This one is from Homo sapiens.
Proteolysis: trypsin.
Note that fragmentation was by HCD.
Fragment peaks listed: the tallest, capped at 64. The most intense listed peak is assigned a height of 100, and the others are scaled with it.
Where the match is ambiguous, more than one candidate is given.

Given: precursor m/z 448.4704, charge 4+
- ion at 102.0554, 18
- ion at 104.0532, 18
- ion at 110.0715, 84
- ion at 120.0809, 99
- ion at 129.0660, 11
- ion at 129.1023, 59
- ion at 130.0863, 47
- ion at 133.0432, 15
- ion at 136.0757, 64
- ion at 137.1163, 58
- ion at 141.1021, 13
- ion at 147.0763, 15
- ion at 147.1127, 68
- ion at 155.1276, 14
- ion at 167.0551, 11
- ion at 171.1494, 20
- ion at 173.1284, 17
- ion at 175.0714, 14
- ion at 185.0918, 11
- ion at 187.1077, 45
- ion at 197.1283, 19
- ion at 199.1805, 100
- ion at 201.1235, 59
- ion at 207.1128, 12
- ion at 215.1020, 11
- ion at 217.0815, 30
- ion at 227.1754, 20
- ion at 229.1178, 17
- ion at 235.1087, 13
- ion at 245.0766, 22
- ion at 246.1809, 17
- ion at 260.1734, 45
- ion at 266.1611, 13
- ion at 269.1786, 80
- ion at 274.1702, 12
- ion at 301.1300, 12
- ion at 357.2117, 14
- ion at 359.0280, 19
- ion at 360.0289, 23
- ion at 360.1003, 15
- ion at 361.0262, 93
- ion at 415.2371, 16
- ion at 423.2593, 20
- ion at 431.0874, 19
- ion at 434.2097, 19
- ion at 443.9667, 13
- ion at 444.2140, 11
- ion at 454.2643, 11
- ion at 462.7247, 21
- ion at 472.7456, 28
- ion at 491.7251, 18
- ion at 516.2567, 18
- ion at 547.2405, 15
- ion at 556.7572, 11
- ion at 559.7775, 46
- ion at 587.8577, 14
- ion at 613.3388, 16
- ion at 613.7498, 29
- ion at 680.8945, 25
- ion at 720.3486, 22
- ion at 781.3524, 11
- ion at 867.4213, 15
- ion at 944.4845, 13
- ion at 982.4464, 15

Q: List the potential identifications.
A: HKLSVDEDFC[+57.0215]HYLK [99%]

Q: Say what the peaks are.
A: y1 (147.1127) | y3 (423.2593) | y5 (720.3486) | y6 (867.4213) | y6^2 (434.2097) | y7 (982.4464) | y7^2 (491.7251) | b2 (266.1611) | b8^2 (462.7247) | y1-H2O (129.1023) | y1-NH3 (130.0863) | y8-H2O^2 (547.2405) | b5-H2O^2 (274.1702) | precursor-H2O^4 (443.9667) | precursor-NH3^4 (444.2140) | DED internal (360.1003) | E immonium (102.0554) | H immonium (110.0715) | F immonium (120.0809) | C(cam) immonium (133.0432) | Y immonium (136.0757)